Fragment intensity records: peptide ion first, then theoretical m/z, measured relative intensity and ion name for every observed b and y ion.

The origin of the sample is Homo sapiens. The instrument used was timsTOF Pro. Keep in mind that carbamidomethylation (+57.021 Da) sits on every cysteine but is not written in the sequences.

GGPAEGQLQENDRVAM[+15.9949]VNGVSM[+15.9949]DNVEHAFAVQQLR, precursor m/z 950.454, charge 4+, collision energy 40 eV
[283.140,463] [b4]
[412.183,354] [b5]
[535.299,742] [y9^2+]
[643.389,401] [y5]
[710.347,367] [b8]
[763.889,490] [y13^2+]
[861.494,415] [y7]
[932.531,170] [y8]
[941.939,388] [b18^2+]
[1015.989,395] [y18^2+]
[1065.523,1000] [y19^2+]
[1174.560,918] [y21^2+]

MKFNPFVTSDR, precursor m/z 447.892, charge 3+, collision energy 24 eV
[377.178,508] [y3]
[383.191,1000] [b6^2+]
[411.211,586] [y7^2+]
[478.226,703] [y4]
[577.294,180] [y5]
[765.375,367] [b6]

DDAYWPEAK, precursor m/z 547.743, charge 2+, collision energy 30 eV
[231.061,199] [b2]
[302.098,430] [b3]
[347.193,226] [y3]
[444.245,1000] [y4]
[465.162,265] [b4]
[630.325,374] [y5]
[651.241,142] [b5]
[793.388,201] [y6]
[864.425,246] [y7]
[979.452,101] [y8]

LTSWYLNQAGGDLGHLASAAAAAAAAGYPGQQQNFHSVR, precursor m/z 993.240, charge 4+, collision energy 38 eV
[361.219,665] [y3]
[488.250,203] [b4]
[498.278,608] [y4]
[645.347,503] [y5]
[649.323,790] [y11^2+]
[651.314,497] [b5]
[730.855,636] [y12^2+]
[759.366,1000] [y13^2+]
[759.390,448] [y6]
[764.398,245] [b6]
[830.403,539] [y15^2+]
[865.922,441] [y16^2+]
[887.448,378] [y7]
[972.477,238] [y19^2+]
[978.484,545] [b19^2+]
[1007.996,497] [y20^2+]
[1014.003,420] [b20^2+]
[1122.549,455] [y23^2+]
[1297.640,175] [y11]

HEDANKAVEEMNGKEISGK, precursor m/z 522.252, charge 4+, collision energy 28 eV
[291.166,389] [y3]
[382.136,557] [b3]
[383.678,622] [b7^2+]
[404.250,562] [y4]
[453.173,351] [b4]
[482.250,497] [y9^2+]
[497.733,600] [b9^2+]
[533.293,432] [y5]
[546.771,535] [y10^2+]
[562.254,589] [b10^2+]
[567.216,243] [b5]
[611.293,400] [y11^2+]
[661.388,211] [y6]
[696.345,465] [y13^2+]
[718.409,351] [y7]
[766.348,562] [b7]
[817.414,368] [y15^2+]
[832.452,1000] [y8]